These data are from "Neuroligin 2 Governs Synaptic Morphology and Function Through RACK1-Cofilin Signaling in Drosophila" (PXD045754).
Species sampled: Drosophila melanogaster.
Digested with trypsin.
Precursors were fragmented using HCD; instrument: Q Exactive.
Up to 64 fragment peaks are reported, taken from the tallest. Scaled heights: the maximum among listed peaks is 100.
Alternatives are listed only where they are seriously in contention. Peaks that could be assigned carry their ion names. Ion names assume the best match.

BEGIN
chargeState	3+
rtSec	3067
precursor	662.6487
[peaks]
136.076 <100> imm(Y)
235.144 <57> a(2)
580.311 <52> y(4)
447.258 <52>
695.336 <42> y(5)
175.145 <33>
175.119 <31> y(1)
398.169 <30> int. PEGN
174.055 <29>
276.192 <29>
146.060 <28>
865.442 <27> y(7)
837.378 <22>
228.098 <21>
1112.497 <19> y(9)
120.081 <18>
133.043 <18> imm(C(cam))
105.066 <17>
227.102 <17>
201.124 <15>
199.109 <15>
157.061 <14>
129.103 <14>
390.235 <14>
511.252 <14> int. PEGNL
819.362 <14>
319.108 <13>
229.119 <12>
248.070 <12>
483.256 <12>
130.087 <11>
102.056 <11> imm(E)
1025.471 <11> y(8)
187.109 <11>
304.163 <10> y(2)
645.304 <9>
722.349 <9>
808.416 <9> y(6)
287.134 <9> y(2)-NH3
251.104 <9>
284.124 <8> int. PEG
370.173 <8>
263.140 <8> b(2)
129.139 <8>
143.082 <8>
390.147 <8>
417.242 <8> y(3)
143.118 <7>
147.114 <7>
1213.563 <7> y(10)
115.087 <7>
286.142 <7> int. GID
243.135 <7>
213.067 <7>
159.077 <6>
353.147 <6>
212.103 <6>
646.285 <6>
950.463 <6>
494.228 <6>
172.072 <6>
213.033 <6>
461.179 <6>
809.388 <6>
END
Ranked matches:
1) YVPEGNLTSC[Carbamidomethyl]GIDYLER (confident)
Precursor error: +2.1 ppm
Intensity explained: 45%
Bonds covered: 11 of 16
Source protein: Opsin Rh1 (ninaE, P06002)
Observed mass: 1984.924 Da